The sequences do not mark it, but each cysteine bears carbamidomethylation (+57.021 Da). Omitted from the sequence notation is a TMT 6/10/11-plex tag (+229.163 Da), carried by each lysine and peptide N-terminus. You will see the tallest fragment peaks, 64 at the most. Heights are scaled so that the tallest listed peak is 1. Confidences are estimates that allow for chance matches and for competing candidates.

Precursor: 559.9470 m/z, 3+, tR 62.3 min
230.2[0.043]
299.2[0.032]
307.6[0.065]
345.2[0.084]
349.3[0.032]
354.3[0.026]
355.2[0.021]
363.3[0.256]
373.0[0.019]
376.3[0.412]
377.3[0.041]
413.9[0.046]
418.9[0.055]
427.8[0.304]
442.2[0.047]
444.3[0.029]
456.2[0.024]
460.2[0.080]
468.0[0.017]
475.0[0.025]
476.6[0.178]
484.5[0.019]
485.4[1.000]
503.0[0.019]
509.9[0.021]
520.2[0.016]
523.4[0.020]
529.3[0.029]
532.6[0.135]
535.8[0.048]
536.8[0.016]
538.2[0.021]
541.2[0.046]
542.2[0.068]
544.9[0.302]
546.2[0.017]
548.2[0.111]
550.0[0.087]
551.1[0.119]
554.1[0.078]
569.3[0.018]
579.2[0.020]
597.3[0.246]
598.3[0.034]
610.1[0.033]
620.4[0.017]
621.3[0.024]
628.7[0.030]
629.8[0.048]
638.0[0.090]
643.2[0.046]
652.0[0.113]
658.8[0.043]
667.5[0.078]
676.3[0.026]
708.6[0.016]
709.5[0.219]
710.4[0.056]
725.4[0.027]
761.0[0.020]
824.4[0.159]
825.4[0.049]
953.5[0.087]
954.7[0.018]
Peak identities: 376.3 y1+, 709.5 y3+, 824.4 y4+, 953.5 y5+, 541.2 y6++, 610.1 y7++, 667.5 y8++, 345.2 b1+, 460.2 b2+, 597.3 b3+, 299.2 b3++, 725.4 b4+, 363.3 b4++, 427.8 b5++, 485.4 b6++, 652.0 b8++, 442.2 b2-H2O+, 550.0 b7-H2O++, 377.3 y1+ isotope, 598.3 b3+ isotope, 710.4 y3+ isotope, 825.4 y4+ isotope, 954.7 y5+ isotope
Best match: N[Deamidated]DHQEDFWK
Chance of being right: 99%
Formula: C70[13C]8H110N16[15N]2O23
Monoisotopic mass: 1676.8200 Da
Intensity explained: 64%
Bond coverage: 7 of 8
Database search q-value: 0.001
Protein: Aminopeptidase B (RNPEP, Q9H4A4)
Residues: 582-590
Measured neutral mass: 1676.819 Da
Order not shown by the fragments: F7-W8

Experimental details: Taxon: Homo sapiens. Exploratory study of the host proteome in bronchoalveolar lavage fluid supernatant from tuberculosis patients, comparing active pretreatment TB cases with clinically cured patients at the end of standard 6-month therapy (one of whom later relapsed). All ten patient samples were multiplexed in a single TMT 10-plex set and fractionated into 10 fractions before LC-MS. The sample: material: bronchoalveolar lavage fluid supernatant; mixed groups: active TB pretreatment and end of treatment in one TMT set; extract: albumin and IgG depleted, C18 StageTip fractionated peptides; fraction: fraction 2. The digesting enzyme was trypsin. Instrument and fragmentation method: Orbitrap Fusion Lumos, CID. Fragment masses are of low resolution, good to about 0.5 m/z.